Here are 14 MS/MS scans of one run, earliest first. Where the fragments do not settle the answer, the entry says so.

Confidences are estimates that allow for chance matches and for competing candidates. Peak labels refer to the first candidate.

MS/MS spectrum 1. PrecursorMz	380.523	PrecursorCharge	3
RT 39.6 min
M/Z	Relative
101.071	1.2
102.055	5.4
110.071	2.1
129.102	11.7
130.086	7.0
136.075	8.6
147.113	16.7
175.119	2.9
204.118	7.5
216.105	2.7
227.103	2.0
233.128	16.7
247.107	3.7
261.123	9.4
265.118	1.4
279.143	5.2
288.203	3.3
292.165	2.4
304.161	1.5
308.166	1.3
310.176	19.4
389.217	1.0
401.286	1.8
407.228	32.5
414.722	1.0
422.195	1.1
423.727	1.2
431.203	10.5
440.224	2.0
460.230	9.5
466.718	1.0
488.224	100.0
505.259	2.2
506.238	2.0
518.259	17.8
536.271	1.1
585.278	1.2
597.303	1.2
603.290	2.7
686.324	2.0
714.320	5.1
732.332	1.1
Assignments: 147.113 y1 +K | 310.176 y2 +Y | 407.228 y3 +P | 204.118 y3 2+ | 536.271 y4 +E | 423.727 y7 2+ +RGP | 505.259 y8 2+ +Y | 506.238 b4 | 603.290 b5 +P | 732.332 b6 +E | 129.102 y1-H2O | 130.086 y1-NH3 | 292.165 y2-H2O | 389.217 y3-H2O | 518.259 y4-H2O | 414.722 y7-H2O 2+ | 431.203 b3-H2O | 216.105 b3-H2O 2+ | 488.224 b4-H2O | 585.278 b5-H2O | 714.320 b6-H2O | 102.055 a1 | 265.118 a2 | 227.103 int(PE) | 233.128 int(PY-CO) | 261.123 int(PY) | 440.224 int(RGPE) | 136.075 Imm-Y
Rank 1: EYRGPEPYK isolated at M+1 (confident)
Modifications: none
Monoisotopic mass: 1137.5455 Da
Precursor neutral mass: 1138.547 Da (M+1 peak)
Order taken from the database: R3-G4

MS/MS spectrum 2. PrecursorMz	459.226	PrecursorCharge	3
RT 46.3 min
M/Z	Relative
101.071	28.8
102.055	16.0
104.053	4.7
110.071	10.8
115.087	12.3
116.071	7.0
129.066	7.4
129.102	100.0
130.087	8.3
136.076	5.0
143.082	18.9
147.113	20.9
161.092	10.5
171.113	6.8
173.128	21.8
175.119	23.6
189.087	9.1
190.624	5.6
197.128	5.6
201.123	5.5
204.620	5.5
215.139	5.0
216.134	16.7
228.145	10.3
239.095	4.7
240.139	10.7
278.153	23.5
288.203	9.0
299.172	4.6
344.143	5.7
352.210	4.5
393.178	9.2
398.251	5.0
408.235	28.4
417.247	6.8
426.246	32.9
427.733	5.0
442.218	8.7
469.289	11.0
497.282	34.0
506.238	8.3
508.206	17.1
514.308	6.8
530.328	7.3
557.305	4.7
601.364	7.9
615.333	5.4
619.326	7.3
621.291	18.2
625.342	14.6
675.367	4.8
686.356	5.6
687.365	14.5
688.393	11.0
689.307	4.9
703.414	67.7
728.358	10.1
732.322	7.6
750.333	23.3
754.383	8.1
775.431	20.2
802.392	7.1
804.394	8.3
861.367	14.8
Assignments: 147.113 y1 +K | 278.153 y2 +M | 393.178 y3 +D | 508.206 y4 +D | 621.291 y5 +L | 750.333 y6 +E | 228.145 b2 +RA | 426.246 b4 +PT | 497.282 b5 +A | 625.342 b6 +Q | 754.383 b7 +E | 129.102 y1-H2O | 130.087 y1-NH3 | 732.322 y6-H2O | 861.367 y7-NH3 | 408.235 b4-H2O | 204.620 b4-H2O 2+ | 240.139 b5-H2O 2+ | 398.251 a4 | 469.289 a5 | 344.143 int(LDD) | 101.071 Imm-Q | 102.055 Imm-E | 104.053 Imm-M
Rank 1: RAPTAQELDDMK isolated at M+1 (confident)
Modifications: none
Monoisotopic mass: 1373.6609 Da
Precursor neutral mass: 1374.656 Da (M+1 peak)
Order taken from the database: R1-A2, P3-T4

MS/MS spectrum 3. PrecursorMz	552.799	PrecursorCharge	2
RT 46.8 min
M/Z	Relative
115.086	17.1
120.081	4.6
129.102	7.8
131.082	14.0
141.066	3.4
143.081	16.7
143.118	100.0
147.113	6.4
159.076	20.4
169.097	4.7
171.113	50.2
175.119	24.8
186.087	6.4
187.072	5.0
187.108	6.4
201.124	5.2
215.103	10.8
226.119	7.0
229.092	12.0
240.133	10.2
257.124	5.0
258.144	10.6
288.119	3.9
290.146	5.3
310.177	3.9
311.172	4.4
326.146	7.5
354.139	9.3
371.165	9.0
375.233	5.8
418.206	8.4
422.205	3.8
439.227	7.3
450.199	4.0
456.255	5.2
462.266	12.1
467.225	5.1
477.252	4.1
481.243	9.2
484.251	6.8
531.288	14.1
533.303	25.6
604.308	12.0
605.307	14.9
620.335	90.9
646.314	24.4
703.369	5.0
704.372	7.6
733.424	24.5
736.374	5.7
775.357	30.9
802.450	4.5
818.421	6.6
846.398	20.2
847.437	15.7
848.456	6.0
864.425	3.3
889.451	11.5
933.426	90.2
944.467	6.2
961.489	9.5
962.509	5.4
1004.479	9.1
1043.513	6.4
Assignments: 175.119 y1 +R | 375.233 y3 +SL | 462.266 y4 +S | 533.303 y5 +A | 620.335 y6 +S | 733.424 y7 +L | 143.081 b2 +AA | 257.124 b3 +N | 371.165 b4 +N | 484.251 b5 +L | 354.139 b4-NH3 | 467.225 b5-NH3 | 115.086 a2 | 456.255 a5
Rank 1: AANNLSASSLR isolated at M+1 (confident)
Modifications: none
Monoisotopic mass: 1102.5731 Da
Precursor neutral mass: 1103.583 Da (M+1 peak)
Order taken from the database: S9-L10

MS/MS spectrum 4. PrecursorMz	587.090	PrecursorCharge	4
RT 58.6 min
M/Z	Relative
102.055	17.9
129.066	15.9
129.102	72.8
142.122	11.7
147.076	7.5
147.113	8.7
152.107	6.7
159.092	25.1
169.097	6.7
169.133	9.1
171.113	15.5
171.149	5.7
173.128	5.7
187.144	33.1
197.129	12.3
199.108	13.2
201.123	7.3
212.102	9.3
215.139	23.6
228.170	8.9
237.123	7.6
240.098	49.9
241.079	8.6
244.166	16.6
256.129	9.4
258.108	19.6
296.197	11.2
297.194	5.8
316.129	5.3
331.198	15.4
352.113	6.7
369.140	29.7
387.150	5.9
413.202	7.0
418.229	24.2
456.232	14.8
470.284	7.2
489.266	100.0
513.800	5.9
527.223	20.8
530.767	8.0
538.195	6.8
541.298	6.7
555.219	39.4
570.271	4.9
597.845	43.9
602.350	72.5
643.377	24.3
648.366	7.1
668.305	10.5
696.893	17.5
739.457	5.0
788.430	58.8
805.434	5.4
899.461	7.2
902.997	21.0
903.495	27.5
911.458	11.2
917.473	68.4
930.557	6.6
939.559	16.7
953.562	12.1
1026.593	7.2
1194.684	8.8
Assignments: 147.113 y1 +K | 643.377 y6 | 939.559 y9 +PAK | 470.284 y9 2+ | 1026.593 y10 +S | 513.800 y10 2+ | 1194.684 y12 +PA | 597.845 y12 2+ | 648.366 y13 2+ +T | 696.893 y14 2+ +P | 902.997 y18 2+ | 215.139 b2 +LT | 953.562 b9 | 129.102 y1-H2O | 201.123 y2-NH3 | 197.129 b2-H2O | 296.197 b3-H2O | 187.144 a2 | 256.129 int(PAS) | 297.194 int(PAK) | 413.202 int(PVSE) | 102.055 Imm-E | 903.495 y18 2+ 13C
Rank 1: LTVVKPVSEPTPASPAKPVTQAK (fairly confident)
Modifications: none
Monoisotopic mass: 2344.3366 Da
Precursor neutral mass: 2344.331 Da
Order taken from the database: L1-T2, V3-K5, P6-E9, P12-A13, P15-K17, P18-A22

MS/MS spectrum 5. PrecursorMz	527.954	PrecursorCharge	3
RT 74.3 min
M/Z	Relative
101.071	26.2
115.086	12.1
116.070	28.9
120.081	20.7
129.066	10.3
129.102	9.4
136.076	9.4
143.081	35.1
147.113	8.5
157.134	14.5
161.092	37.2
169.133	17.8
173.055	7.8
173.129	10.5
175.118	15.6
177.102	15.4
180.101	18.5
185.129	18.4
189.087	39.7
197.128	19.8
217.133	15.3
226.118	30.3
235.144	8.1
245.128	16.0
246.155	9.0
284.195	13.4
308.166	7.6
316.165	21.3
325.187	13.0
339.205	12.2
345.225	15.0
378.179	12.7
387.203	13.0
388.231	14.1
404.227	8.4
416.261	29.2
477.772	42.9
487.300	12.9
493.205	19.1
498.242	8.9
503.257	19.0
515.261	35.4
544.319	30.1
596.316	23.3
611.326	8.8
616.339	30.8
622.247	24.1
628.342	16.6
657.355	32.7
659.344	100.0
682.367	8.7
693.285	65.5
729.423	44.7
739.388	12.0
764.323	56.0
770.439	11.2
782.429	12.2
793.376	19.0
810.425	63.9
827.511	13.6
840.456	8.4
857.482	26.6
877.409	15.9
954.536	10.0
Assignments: 175.118 y1 +R | 246.155 y2 +A | 345.225 y3 +V | 416.261 y4 +A | 487.300 y5 +A | 544.319 y6 +G | 659.344 y7 +N(deam) | 498.242 b5 | 611.326 b6 +I | 682.367 b7 +A | 739.388 b8 +G | 810.425 b9 +A | 177.102 a2 | 782.429 a9 | 120.081 Imm-F
Rank 1: GFVGHIAGAIN(deam)GAAVAR (confident)
Modifications: deamidation on N11
Monoisotopic mass: 1580.8423 Da
Precursor neutral mass: 1580.840 Da
Order taken from the database: G1-H5

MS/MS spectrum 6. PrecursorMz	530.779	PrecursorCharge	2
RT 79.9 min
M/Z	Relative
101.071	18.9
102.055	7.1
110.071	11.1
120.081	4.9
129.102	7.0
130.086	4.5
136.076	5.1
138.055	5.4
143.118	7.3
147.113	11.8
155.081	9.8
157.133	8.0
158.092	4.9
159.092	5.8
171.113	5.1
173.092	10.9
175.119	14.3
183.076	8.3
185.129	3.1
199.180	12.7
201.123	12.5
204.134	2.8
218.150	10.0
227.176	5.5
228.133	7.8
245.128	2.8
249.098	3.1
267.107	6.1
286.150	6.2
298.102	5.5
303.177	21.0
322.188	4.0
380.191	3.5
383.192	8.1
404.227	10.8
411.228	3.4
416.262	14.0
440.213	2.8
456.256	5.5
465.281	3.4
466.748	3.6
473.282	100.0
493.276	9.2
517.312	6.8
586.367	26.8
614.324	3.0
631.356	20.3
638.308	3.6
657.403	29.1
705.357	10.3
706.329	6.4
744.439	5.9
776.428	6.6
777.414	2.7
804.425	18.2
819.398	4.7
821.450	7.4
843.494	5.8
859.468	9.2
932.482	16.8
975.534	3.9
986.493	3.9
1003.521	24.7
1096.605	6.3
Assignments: 147.113 y1 +K | 218.150 y2 +A | 404.227 y3 +W | 517.312 y4 +L | 631.356 y5 +N | 744.439 y6 +I | 859.468 y7 +D | 129.102 y1-H2O | 130.086 y1-NH3 | 201.123 y2-NH3 | 614.324 y5-NH3 | 183.076 b2-H2O | 298.102 b3-H2O | 638.308 b6-H2O | 102.055 a1 | 173.092 a2 | 159.092 Imm-W
Rank 1: EADINLWAK isolated at M+1 (confident)
Modifications: none
Monoisotopic mass: 1058.5397 Da
Precursor neutral mass: 1059.543 Da (M+1 peak)
Order taken from the database: E1-A2

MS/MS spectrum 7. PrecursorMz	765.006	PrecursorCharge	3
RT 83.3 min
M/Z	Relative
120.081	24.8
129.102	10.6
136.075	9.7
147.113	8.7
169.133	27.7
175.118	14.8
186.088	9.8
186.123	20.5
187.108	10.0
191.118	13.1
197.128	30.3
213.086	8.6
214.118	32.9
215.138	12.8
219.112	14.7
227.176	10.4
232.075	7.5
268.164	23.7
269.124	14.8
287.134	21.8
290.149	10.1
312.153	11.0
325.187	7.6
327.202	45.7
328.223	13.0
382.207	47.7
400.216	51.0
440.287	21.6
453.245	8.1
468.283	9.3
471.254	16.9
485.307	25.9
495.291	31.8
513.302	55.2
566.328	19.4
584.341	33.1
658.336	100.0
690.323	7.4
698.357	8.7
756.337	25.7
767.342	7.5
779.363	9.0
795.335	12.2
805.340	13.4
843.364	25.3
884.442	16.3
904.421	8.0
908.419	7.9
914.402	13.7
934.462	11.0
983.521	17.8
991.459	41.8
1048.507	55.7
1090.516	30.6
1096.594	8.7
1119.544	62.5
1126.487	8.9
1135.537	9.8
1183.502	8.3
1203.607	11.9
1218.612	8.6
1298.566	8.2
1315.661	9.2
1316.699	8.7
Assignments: 175.118 y1 +R | 756.337 y6 | 843.364 y7 +S | 914.402 y8 +A | 1126.487 y10 +PD | 1183.502 y11 +G | 219.112 b2 +AF | 290.149 b3 +A | 779.363 y7-CH4SO | 191.118 a2 | 120.081 Imm-F | 136.075 Imm-Y
Rank 1: AFAANYEVQDGPDASGEM(ox)FTR isolated at M+1 (fairly confident)
Modifications: oxidation on M18
Monoisotopic mass: 2290.9801 Da
Precursor neutral mass: 2291.996 Da (M+1 peak)
Order taken from the database: A1-F2, A4-D10, P12-D13, G16-T20

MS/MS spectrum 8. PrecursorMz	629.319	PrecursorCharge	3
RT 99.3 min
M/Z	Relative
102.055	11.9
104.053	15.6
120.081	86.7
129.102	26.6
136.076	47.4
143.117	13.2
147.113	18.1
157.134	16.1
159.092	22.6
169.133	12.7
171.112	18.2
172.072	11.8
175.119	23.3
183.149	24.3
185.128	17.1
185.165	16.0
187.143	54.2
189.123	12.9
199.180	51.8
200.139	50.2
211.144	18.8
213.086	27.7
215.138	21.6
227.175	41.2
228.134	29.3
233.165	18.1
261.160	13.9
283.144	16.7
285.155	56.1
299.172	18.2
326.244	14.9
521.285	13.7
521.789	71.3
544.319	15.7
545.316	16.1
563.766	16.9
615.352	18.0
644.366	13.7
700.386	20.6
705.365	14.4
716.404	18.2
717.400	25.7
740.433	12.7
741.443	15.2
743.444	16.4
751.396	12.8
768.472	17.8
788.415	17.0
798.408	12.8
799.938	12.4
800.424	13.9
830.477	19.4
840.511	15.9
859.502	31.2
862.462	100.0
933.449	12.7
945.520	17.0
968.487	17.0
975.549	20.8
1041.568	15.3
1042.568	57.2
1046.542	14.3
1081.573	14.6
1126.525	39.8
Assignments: -
Rank 1: none found
Precursor neutral mass: 1884.935 Da

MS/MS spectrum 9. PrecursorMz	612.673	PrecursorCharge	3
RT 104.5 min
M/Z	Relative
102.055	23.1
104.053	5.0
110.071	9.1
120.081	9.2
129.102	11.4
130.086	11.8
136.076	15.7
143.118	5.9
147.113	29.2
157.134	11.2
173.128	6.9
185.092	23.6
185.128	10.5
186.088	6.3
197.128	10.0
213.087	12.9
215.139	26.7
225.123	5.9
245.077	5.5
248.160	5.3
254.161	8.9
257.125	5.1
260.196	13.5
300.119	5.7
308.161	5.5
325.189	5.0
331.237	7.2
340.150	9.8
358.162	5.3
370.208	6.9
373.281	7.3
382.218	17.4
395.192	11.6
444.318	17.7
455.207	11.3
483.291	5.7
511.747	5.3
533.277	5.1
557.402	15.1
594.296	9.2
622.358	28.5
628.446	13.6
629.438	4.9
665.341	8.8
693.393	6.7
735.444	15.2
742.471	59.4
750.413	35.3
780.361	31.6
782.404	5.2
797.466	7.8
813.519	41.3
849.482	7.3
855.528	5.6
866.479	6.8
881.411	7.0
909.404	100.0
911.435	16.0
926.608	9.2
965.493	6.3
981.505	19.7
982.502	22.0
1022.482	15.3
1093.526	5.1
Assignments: 147.113 y1 +K | 260.196 y2 +I | 373.281 y3 +L | 444.318 y4 +A | 557.402 y5 +I | 628.446 y6 +A | 742.471 y7 +N | 813.519 y8 +A | 926.608 y9 +L | 254.161 b2 +RP | 382.218 b3 +Q | 594.296 b5 +PD | 665.341 b6 +A | 780.361 b7 +D | 909.404 b8 +E | 455.207 b8 2+ | 1022.482 b9 +L | 511.747 b9 2+ | 1093.526 b10 +A | 129.102 y1-H2O | 130.086 y1-NH3 | 881.411 a8 | 157.134 int(LA-CO) | 185.092 int(PD-CO) | 185.128 int(LA) | 186.088 int(AN) | 213.087 int(PD) | 245.077 int(DE) | 257.125 int(ANA) | 340.150 int(DEL-H2O) | 358.162 int(DEL) | 370.208 int(LANA) | 102.055 Imm-E
Rank 1: RPQPDADELANAIALIK isolated at M+1 (confident)
Modifications: none
Monoisotopic mass: 1833.9949 Da
Precursor neutral mass: 1834.997 Da (M+1 peak)
Order taken from the database: R1-P2, P4-D5

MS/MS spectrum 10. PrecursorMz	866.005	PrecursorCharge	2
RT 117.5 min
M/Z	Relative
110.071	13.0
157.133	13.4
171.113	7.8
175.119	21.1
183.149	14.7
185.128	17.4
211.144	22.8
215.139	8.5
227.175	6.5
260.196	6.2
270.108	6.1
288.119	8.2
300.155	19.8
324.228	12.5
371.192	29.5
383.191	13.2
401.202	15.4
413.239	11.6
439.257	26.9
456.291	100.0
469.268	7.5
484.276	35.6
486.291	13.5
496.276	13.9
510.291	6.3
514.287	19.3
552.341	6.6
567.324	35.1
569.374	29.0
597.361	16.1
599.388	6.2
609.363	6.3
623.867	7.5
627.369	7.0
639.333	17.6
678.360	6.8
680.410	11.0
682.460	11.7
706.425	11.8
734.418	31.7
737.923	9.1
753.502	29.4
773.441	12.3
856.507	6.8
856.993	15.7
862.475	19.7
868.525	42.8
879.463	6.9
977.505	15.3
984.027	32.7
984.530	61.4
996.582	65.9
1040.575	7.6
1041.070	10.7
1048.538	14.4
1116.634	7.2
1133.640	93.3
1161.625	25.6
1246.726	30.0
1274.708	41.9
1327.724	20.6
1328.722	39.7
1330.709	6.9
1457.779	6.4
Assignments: 175.119 y1 +R | 456.291 y4 +PAL | 569.374 y5 +I | 682.460 y6 +I | 753.502 y7 +A | 868.525 y8 +D | 996.582 y9 +Q | 1133.640 y10 +H | 567.324 y10 2+ | 1246.726 y11 +L | 623.867 y11 2+ | 680.410 y12 2+ +L | 737.923 y13 2+ +D | 773.441 y14 2+ +A | 185.128 b2 +AL | 371.192 b4 +AD | 484.276 b5 +L | 597.361 b6 +L | 734.418 b7 +H | 862.475 b8 +Q | 977.505 b9 +D | 1048.538 b10 +A | 1161.625 b11 +I | 1274.708 b12 +I | 157.133 a2 | 706.425 a7 | 856.993 parent-NH3 2+ | 183.149 int(IP-CO) | 211.144 int(IP) | 227.175 int(LL) | 300.155 int(LAD) | 324.228 int(IIP) | 413.239 int(LADL) | 110.071 Imm-H
Rank 1: ALADLLHQDAIIPALR isolated at M+1 (confident)
Modifications: none
Monoisotopic mass: 1728.9887 Da
Precursor neutral mass: 1729.995 Da (M+1 peak)
Order taken from the database: A1-L2, P13-L15

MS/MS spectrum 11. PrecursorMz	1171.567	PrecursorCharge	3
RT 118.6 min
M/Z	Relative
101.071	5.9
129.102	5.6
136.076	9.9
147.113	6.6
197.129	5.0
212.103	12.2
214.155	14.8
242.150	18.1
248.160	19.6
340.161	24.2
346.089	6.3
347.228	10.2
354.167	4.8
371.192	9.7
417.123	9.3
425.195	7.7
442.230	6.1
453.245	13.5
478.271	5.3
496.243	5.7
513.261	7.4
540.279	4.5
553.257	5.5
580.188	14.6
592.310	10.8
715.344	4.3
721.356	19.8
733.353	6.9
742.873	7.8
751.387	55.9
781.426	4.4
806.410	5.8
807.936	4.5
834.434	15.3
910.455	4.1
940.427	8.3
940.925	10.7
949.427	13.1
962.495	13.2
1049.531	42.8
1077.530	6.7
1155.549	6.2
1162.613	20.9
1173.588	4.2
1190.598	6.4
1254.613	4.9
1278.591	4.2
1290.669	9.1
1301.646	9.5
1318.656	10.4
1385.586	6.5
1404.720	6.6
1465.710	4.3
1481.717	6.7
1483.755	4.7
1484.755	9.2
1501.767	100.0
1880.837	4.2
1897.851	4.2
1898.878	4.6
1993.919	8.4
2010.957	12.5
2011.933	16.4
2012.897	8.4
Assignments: 147.113 y1 +K | 248.160 y2 +T | 347.228 y3 +V | 478.271 y4 +M | 592.310 y5 +N | 721.356 y6 +E | 834.434 y7 +I | 1049.531 y9 +SQ | 1162.613 y10 +L | 1290.669 y11 +Q | 1404.720 y12 +N | 1501.767 y13 +P | 751.387 y13 2+ | 807.936 y14 2+ +I | 242.150 b2 +QL | 371.192 b3 +E | 442.230 b4 +A | 513.261 b5 +A | 733.353 b7 +GY | 962.495 b9 +KT | 1077.530 b10 +D | 1190.598 b11 +L | 1318.656 b12 +Q | 1481.717 b13 +Y | 1897.851 b17 | 949.427 b17 2+ | 2010.957 b18 +I | 129.102 y1-H2O | 1483.755 y13-H2O | 1484.755 y13-NH3 | 742.873 y13-NH3 2+ | 354.167 b3-NH3 | 425.195 b4-NH3 | 496.243 b5-NH3 | 553.257 b6-NH3 | 715.344 b7-H2O | 1173.588 b11-NH3 | 1301.646 b12-NH3 | 1880.837 b17-NH3 | 940.427 b17-H2O 2+ | 940.925 b17-NH3 2+ | 1993.919 b18-NH3 | 101.071 a1 | 214.155 a2 | 212.103 int(PN) | 340.161 int(PNQ) | 346.089 int(DDD) | 417.123 int(ADDD) | 453.245 int(IPNQ) | 540.279 int(PNQLS) | 136.076 Imm-Y
Rank 1: QLEAAGYKTDLQYADDDIPNQLSQIENMVTK isolated at M+1 (confident)
Modifications: none
Monoisotopic mass: 3510.6824 Da
Precursor neutral mass: 3511.679 Da (M+1 peak)
Order taken from the database: Q1-L2, G6-Y7, K8-T9, A14-D17, S23-Q24

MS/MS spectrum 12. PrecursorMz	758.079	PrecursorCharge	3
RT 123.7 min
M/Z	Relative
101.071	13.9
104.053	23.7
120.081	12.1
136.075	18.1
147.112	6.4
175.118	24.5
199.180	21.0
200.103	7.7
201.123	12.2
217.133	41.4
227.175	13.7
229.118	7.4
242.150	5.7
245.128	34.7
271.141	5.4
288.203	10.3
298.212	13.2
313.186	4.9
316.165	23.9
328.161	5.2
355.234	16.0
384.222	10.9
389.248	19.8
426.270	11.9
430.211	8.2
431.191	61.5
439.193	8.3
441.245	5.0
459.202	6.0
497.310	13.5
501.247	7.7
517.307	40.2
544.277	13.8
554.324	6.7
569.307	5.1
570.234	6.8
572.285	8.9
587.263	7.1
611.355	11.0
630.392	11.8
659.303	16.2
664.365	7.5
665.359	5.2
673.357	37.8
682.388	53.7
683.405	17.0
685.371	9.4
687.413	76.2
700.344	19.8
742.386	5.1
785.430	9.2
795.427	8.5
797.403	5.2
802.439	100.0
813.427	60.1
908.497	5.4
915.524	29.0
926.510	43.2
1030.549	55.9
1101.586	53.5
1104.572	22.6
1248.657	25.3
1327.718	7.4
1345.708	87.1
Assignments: 175.118 y1 +R | 288.203 y2 +L | 389.248 y3 +T | 517.307 y4 +Q | 630.392 y5 +I | 687.413 y6 +G | 802.439 y7 +D | 915.524 y8 +L | 1030.549 y9 +D | 1101.586 y10 +A | 1248.657 y11 +F | 1345.708 y12 +P | 673.357 y12 2+ | 795.427 y14 2+ +ML | 227.175 b2 +LI | 355.234 b3 +Q | 426.270 b4 +A | 497.310 b5 +A | 554.324 b6 +G | 611.355 b7 +G | 682.388 b8 +A | 813.427 b9 +M | 926.510 b10 +L | 665.359 b8-NH3 | 908.497 b10-H2O | 199.180 a2 | 785.430 a9 | 200.103 int(QA) | 201.123 int(DL-CO) | 217.133 int(PF-CO) | 229.118 int(DL) | 242.150 int(IQ) | 245.128 int(PF) | 271.141 int(QAA) | 313.186 int(IQA) | 316.165 int(PFA) | 328.161 int(QAAG) | 384.222 int(IQAA) | 431.191 int(PFAD) | 544.277 int(PFADL) | 659.303 int(PFADLD) | 101.071 Imm-Q | 104.053 Imm-M | 120.081 Imm-F
Rank 1: LIQAAGGAMLPFADLDGIQTLR isolated at M+1 (confident)
Modifications: none
Monoisotopic mass: 2270.2093 Da
Precursor neutral mass: 2271.215 Da (M+1 peak)
Order taken from the database: none

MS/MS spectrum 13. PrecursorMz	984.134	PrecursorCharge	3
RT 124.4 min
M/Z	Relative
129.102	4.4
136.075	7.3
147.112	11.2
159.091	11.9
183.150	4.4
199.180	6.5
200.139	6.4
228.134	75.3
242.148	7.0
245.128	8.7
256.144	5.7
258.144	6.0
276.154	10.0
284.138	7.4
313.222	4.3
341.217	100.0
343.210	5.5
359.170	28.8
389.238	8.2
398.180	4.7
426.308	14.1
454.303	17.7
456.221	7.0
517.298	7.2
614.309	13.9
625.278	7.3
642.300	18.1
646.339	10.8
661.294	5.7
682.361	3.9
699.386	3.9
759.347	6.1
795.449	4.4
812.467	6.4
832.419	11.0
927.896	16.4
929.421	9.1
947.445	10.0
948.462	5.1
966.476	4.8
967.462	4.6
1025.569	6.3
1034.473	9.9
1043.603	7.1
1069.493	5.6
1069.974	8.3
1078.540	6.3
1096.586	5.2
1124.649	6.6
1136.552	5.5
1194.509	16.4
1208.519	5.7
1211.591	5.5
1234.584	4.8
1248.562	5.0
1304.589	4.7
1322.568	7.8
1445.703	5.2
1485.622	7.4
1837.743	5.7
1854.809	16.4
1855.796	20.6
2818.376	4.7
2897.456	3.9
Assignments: 147.112 y1 +K | 276.154 y2 +E | 389.238 y3 +I | 517.298 y4 +Q | 646.339 y5 +E | 832.419 y6 +W | 947.445 y7 +D | 1034.473 y8 +S | 1194.509 y9 +C(cam) | 1322.568 y10 +Q | 1485.622 y11 +Y | 1854.809 y15 | 927.896 y15 2+ | 1248.562 y20 2+ | 228.134 b2 +IN | 341.217 b3 +L | 454.303 b4 +I | 812.467 b7 +PFN | 129.102 y1-H2O | 258.144 y2-H2O | 929.421 y7-H2O | 1837.743 y15-NH3 | 795.449 b7-NH3 | 200.139 a2 | 313.222 a3 | 426.308 a4 | 242.148 int(QI) | 245.128 int(PF) | 256.144 int(PW-CO) | 284.138 int(PW) | 359.170 int(PFN) | 398.180 int(NPW) | 456.221 int(PFNP) | 642.300 int(PFNPW) | 661.294 int(PGTNYQ) | 136.075 Imm-Y | 159.091 Imm-W
Rank 1: INLIPFNPWPGTNYQC(cam)SDWEQIEK isolated at M+1 (confident)
Modifications: carbamidomethylation on C16
Monoisotopic mass: 2948.3803 Da
Precursor neutral mass: 2949.380 Da (M+1 peak)
Order taken from the database: I1-N2, P5-N7, P8-W9, P10-N13

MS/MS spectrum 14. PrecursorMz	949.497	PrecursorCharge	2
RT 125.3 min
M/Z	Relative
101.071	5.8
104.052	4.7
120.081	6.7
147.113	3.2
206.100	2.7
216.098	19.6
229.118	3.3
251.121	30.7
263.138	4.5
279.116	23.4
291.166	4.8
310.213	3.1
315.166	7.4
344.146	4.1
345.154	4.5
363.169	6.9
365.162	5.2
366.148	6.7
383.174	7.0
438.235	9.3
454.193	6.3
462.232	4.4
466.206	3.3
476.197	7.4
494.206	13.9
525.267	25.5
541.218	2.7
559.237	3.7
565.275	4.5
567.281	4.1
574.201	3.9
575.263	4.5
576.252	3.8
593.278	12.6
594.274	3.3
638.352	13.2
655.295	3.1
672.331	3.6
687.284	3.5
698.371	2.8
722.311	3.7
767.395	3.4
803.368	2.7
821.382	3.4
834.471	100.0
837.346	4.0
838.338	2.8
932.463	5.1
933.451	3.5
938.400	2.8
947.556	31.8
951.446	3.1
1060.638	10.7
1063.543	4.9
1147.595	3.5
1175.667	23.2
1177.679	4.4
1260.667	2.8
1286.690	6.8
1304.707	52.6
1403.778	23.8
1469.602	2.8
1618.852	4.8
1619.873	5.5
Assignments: 147.113 y1 +K | 291.166 y3 +GS | 438.235 y4 +F | 525.267 y5 +S | 638.352 y6 +I | 834.471 y8 +PV | 947.556 y9 +L | 1060.638 y10 +L | 1175.667 y11 +D | 1304.707 y12 +E | 1403.778 y13 +V | 279.116 b2 +MF | 366.148 b3 +S | 494.206 b4 +Q | 593.278 b5 +V | 722.311 b6 +E | 837.346 b7 +D | 1286.690 y12-H2O | 476.197 b4-H2O | 575.263 b5-H2O | 576.252 b5-NH3 | 251.121 a2 | 216.098 int(SQ) | 229.118 int(VE) | 310.213 int(LPV) | 315.166 int(SQV) | 344.146 int(VED) | 345.154 int(FSQ-H2O) | 363.169 int(FSQ) | 462.232 int(FSQV) | 101.071 Imm-Q | 104.052 Imm-M | 120.081 Imm-F
Rank 1: MFSQVEDLLPVISFGSK isolated at M+1 (confident)
Modifications: none
Monoisotopic mass: 1895.9703 Da
Precursor neutral mass: 1896.979 Da (M+1 peak)
Order taken from the database: M1-F2, P10-V11, G15-S16

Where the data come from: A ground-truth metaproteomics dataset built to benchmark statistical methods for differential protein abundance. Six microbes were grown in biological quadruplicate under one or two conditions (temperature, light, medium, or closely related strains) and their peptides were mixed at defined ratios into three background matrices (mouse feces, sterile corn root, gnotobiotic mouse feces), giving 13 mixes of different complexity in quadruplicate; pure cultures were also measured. The digesting enzyme was trypsin. Instrument: Orbitrap Exploris 480, HCD.